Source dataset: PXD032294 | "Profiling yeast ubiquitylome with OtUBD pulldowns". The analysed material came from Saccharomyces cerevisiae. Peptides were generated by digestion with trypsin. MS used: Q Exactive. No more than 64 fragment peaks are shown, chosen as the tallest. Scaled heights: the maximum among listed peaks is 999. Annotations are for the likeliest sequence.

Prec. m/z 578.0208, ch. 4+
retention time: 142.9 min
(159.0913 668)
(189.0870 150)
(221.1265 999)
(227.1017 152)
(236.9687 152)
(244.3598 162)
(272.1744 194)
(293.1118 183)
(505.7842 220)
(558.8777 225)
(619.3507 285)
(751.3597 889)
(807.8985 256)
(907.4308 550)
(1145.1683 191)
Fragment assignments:
| m/z | ion |
|---|---|
| 505.78 | y8(2+) |
| 619.35 | y10(2+) |
| 751.36 | y12(2+) |
| 807.90 | y13(2+) |
| 189.09 | a2 |
| 293.11 | int YE |
| 159.09 | imm(W) |
Proposed sequence: ESYEWLC(mmts)DQVHVFRPAQR (0.60)
Observed mass: 2308.054 Da